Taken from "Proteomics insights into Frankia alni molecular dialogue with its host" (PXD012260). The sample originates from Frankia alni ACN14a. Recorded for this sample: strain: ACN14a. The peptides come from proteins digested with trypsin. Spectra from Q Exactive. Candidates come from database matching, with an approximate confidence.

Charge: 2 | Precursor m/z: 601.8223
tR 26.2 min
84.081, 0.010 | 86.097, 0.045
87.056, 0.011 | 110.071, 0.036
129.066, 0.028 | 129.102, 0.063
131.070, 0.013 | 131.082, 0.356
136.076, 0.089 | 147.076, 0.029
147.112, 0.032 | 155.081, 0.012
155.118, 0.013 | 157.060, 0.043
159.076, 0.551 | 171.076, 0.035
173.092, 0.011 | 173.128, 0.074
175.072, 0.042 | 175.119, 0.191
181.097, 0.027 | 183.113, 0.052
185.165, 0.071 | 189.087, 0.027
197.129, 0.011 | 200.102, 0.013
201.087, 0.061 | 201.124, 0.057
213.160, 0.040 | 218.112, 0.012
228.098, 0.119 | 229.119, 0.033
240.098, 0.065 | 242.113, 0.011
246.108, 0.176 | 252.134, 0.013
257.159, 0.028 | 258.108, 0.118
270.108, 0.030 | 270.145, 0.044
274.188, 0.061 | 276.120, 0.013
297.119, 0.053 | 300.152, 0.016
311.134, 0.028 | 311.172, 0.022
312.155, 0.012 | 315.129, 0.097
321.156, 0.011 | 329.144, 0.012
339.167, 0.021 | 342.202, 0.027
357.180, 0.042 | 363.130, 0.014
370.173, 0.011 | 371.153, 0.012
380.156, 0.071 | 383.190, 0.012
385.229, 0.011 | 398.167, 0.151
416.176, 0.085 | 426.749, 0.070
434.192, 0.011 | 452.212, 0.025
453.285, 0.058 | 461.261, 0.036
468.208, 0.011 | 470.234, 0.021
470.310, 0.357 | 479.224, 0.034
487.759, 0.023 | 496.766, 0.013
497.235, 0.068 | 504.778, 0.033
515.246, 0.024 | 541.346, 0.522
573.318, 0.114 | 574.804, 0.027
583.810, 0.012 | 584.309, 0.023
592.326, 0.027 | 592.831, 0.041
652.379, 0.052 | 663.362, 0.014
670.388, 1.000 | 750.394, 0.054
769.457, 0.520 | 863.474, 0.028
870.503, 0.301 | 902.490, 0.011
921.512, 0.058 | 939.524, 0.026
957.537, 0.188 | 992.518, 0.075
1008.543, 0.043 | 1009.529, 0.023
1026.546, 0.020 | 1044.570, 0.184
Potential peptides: {"SASSTVEAPVVR": 0.99}
Share of listed intensity explained: 74%; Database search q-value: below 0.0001
Interpreted peaks: 131.08 a2, 147.08 int(SS-CO), 157.06 int(SS-H2O), 159.08 b2, 171.08 int(ST-H2O), 173.09 int(EA-CO), 173.13 int(TV-CO), 175.07 int(SS), 175.12 y1, 183.11 int(TV-H2O), 189.09 int(ST), 197.13 int(PV), 201.09 int(EA), 201.12 int(TV), 218.11 a3, 228.10 b3-H2O, 229.12 int(VE), 246.11 b3, 257.16 y2-NH3, 258.11 int(SST-H2O), 274.19 y2, 276.12 int(SST), 315.13 b4-H2O, 385.23 y7++, 416.18 b5-H2O, 426.75 y8-H2O++, 434.19 b5, 453.29 y4-NH3, 470.31 y4, 515.25 b6-H2O, 541.35 y5, 652.38 y6-H2O, 670.39 y6, 769.46 y7, 870.50 y8, 939.52 y9-H2O, 957.54 y9, 1044.57 y10